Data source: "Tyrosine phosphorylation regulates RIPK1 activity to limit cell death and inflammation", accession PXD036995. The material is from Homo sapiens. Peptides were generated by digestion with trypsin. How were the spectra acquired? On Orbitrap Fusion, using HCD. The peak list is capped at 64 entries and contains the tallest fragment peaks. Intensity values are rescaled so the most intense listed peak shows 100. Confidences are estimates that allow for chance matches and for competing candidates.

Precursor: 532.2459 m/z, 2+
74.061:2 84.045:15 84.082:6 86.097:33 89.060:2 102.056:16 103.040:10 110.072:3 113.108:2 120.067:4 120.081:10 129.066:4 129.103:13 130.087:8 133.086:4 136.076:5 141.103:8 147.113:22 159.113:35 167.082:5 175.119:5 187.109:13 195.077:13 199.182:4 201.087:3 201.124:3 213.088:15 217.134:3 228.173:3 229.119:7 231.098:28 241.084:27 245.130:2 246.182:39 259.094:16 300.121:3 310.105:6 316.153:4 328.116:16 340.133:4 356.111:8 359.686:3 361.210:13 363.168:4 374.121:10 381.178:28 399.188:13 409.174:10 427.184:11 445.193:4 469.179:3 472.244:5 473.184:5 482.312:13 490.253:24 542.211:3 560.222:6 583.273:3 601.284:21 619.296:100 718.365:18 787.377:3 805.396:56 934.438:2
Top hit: EESVEEDVK
Certainty: 0.99
PTMs: none
Molecular formula: C43H70N10O21
Calculated mass: 1062.4717 Da
Error: +5.2 ppm
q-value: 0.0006
Protein match: Receptor-interacting serine/threonine-protein kinase 1 (RIPK1, Q13546)
Protein positions: 294-302
Protein's organism: Homo sapiens
Specificity: one end was not made by the enzyme
Order not fixed by the main ion series: none
Peak annotations: 147.113: y_1, 246.182: y_2, 361.210: y_3, 490.253: y_4, 619.296: y_5, 718.365: y_6, 359.686: y_6++, 805.396: y_7, 934.438: y_8, 259.094: b_2, 445.193: b_4, 129.103: y_1-H2O, 130.087: y_1-NH3, 228.173: y_2-H2O, 472.244: y_4-H2O, 601.284: y_5-H2O, 241.084: b_2-H2O, 328.116: b_3-H2O, 427.184: b_4-H2O, 102.056: a_1, 231.098: a_2, 159.113: internal SV-CO, 187.109: internal SV, 201.124: internal VE-CO, 229.119: internal VE, 316.153: internal ESV, 356.111: internal EED-H2O, 374.121: internal EED, 84.045: E-H2O immonium, 84.082: K-NH3 immonium